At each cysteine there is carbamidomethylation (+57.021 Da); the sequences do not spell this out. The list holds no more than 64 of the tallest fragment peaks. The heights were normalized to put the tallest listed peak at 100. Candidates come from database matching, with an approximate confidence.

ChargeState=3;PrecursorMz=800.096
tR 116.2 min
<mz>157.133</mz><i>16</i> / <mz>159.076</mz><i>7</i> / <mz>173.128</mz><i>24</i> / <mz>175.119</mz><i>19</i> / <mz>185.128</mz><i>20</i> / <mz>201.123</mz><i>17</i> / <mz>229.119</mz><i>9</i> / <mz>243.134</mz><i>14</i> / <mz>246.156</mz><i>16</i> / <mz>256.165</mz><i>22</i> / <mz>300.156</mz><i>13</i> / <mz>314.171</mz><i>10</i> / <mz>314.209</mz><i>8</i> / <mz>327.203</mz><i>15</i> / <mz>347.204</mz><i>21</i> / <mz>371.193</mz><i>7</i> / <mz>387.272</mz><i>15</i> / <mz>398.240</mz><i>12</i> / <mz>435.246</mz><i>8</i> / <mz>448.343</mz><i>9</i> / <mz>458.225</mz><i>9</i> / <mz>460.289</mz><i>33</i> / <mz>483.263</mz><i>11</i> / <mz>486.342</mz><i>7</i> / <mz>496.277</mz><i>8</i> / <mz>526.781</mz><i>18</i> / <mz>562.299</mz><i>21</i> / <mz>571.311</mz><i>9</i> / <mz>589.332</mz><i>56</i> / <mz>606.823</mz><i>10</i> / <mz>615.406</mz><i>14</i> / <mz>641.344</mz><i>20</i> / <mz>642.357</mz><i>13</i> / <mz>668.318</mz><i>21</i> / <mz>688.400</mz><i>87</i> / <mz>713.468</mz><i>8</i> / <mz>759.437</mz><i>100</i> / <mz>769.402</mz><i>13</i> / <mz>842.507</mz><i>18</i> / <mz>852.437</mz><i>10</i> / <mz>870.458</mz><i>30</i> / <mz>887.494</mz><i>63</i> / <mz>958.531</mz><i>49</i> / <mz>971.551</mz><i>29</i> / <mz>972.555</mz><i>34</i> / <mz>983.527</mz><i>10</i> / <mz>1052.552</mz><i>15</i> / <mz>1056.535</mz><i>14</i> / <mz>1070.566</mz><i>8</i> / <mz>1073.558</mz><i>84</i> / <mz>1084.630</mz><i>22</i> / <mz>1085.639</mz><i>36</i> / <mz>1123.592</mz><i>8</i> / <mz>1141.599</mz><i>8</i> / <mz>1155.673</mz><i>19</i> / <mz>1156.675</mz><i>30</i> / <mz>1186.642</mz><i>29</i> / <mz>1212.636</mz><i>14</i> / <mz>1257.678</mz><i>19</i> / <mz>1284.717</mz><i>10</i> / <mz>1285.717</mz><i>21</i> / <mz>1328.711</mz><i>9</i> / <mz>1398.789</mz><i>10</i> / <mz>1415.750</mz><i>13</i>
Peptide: LAAAAGWQTLSAALDAQAVELTAR
Confidence in the match: almost certain, 99%
PTMs: none
Calculated mass: 2397.2652 Da
Explained intensity: 67%
Cleavages seen: 20 of 23
From protein: PPE family immunomodulator PPE68 (PPE68, P9WHW9)
Protein's organism: Mycobacterium tuberculosis
Cleavage: one end was not made by the enzyme
Peaks accounted for: 157.133 (a2) | 159.076 (internal-SA) | 173.128 (internal-LS-CO) | 175.119 (y1) | 185.128 (b2) | 201.123 (internal-LS) | 229.119 (internal-LD) | 243.134 (internal-EL) | 246.156 (y2) | 256.165 (b3) | 300.156 (internal-ALD) | 327.203 (b4) | 347.204 (y3) | 371.193 (internal-AALD) | 398.240 (b5) | 435.246 (y8-H2O(2+)) | 460.289 (y4) | 589.332 (y5) | 641.344 (b7) | 688.400 (y6) | 759.437 (y7) | 769.402 (b8) | 852.437 (b9-H2O) | 887.494 (y8) | 958.531 (y9) | 983.527 (b10) | 1052.552 (b11-H2O) | 1056.535 (y10-NH3) | 1070.566 (b11) | 1073.558 (y10) | 1123.592 (b12-H2O) | 1141.599 (b12) | 1186.642 (y11) | 1212.636 (b13) | 1257.678 (y12) | 1328.711 (y13) | 1415.750 (y14)

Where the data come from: organism=Mycobacterium tuberculosis H37Rv. The proteins underwent trypsin digestion. The measurements were made on Orbitrap Eclipse.